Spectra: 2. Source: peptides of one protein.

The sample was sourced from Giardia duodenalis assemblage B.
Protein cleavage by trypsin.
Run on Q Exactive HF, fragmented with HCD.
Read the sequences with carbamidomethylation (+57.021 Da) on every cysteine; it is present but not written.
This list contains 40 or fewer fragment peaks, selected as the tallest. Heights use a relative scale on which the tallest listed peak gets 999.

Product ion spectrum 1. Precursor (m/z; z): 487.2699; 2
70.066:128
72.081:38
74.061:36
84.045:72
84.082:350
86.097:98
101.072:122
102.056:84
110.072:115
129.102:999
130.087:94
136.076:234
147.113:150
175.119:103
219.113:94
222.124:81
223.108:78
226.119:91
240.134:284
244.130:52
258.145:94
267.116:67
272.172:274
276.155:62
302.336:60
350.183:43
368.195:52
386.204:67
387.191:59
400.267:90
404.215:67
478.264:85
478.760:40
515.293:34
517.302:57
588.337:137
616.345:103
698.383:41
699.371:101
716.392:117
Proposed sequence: EKQALQEK (almost certain, 99%)
Identified fragments: 84.045 = Imm-E-H2O, 84.082 = Imm-K-NH3, 86.097 = Imm-L/I, 101.072 = Imm-Q, 102.056 = a1, 129.102 = y1-H2O, 130.087 = y1-NH3, 147.113 = y1, 240.134 = b2-H2O, 258.145 = b2, 276.155 = y2, 350.183 = y6-NH3 2+, 368.195 = b3-H2O, 386.204 = b3, 387.191 = y3-NH3, 404.215 = y3, 478.264 = parent-H2O 2+, 478.760 = parent-NH3 2+, 517.302 = y4, 588.337 = y5, 698.383 = b6, 699.371 = y6-NH3, 716.392 = y6

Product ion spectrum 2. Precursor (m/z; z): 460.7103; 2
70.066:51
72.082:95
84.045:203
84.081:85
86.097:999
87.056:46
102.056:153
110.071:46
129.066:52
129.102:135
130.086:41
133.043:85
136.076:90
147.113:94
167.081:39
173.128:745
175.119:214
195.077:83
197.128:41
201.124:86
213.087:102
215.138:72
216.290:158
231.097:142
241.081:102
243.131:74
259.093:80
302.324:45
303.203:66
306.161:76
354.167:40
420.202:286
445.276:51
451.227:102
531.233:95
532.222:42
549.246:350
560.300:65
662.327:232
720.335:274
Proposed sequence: EELENMR (almost certain, 99%)
Identified fragments: 84.045 = Imm-E-H2O, 86.097 = Imm-L/I, 87.056 = Imm-N, 102.056 = a1, 175.119 = y1, 231.097 = a2, 241.081 = b2-H2O, 259.093 = b2, 306.161 = y2, 354.167 = b3-H2O, 420.202 = y3, 531.233 = y4-H2O, 532.222 = y4-NH3, 549.246 = y4, 662.327 = y5
Likely interfering peptide: SICDAAGVK (2+), giving 147.113 = y1, 201.124 = b2, 303.203 = y3, 445.276 = y5, 560.300 = y6, 720.335 = y7

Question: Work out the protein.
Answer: Chromosome Segregation Family protein (QR46_2645, A0A132NTF7).

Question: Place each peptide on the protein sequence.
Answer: EELENMR (329-335), EKQALQEK (400-407).

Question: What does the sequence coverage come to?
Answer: Residue count: 15 covered of 563 total (3%).